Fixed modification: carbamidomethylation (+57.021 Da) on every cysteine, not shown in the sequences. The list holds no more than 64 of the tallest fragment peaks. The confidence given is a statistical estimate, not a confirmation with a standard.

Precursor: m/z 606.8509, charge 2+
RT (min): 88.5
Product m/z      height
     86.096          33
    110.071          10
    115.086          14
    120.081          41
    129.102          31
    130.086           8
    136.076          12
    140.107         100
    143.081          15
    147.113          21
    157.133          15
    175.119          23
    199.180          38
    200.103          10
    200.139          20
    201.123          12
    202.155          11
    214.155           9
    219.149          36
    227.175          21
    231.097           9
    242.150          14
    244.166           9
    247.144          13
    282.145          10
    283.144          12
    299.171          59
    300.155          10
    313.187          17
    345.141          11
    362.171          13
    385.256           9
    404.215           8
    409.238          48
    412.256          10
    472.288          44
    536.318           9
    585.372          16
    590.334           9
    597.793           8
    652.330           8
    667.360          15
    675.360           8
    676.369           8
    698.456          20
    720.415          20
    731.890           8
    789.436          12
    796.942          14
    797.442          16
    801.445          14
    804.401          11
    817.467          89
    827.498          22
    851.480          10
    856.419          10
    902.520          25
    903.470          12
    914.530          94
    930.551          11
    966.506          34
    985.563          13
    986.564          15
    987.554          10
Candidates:
1. NK[Propionyl]SELLPTVR	90%
PTMs: propionylation on K2 | Formula: C53H93N15O17 | Mass error: -0.1 ppm | Matched intensity: 24% | Bond coverage: 6 of 9 | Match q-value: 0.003 | Species: Homo sapiens | Residues the ladder does not order: N1-K2, P7-V9
Fragment ions:
  86.096 L/I immonium
  175.119 y1
  282.145 b2-NH3
  299.171 b2
  472.288 y4
  585.372 y5
  698.456 y6
  827.498 y7
  914.530 y8

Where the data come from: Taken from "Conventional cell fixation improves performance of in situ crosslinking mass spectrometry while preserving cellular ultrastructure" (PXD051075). The study's record names Escherichia coli and Homo sapiens. The sample: strain: A549; material: cells; treatment: 4% formaldehyde fixation; dose: 1 mM labeling reagent; time: 30 min labeling; medium: Ham's F-12K with 10% FBS. Enzyme: trypsin. Instrument: Orbitrap Eclipse, HCD.